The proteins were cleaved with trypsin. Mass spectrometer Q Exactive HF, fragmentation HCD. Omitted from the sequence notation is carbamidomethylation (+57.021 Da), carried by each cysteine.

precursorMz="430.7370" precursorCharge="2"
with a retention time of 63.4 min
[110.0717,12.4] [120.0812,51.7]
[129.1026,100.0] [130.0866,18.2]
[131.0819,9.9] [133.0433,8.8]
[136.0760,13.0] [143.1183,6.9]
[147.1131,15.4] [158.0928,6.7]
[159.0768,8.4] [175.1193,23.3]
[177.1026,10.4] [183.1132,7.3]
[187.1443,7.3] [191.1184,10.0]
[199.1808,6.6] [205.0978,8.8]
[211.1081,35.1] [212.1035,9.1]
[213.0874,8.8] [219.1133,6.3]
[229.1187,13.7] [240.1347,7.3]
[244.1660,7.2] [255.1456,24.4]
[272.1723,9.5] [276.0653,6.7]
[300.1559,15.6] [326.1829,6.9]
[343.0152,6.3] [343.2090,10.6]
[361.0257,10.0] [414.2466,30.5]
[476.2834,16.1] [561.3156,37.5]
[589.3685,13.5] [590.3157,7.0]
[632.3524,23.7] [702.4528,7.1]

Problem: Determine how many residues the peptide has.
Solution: Residue count: 8.

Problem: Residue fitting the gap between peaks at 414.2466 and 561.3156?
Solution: Between the peaks lies a gap of 147.0690, matching phenylalanine (F), for which the residue mass is 147.0684.

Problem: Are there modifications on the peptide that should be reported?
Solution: Yes. On the peptide: acetylation on the N-terminus.

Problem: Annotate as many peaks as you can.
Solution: 120.0812 is imm(F) | 561.3156 is y5 | 211.1081 is b2-H2O | 414.2466 is y4 | 255.1456 is y2-NH3 | 632.3524 is y6 | 175.1193 is y1 | 300.1559 is b3 | 229.1187 is b2 | 343.2090 is y3 | 191.1184 is int AF-CO | 272.1723 is y2 | 240.1347 is int AAP | 326.1829 is y3-NH3 | 158.0928 is y1-NH3 | 219.1133 is int AF

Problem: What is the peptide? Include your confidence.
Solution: [+42.0106]-SVAFAAPR - very high

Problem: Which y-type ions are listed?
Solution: y1, y2, y3, y4, y5 and y6.

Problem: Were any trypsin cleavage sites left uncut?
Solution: Zero missed sites.

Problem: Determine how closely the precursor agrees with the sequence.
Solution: The theoretical m/z is 430.7349, which gives an error of +4.9 ppm.

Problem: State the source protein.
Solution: Protein SSXT (Ss18, Q62280), residues 2 to 9 (other genes whose proteins hold it: 1).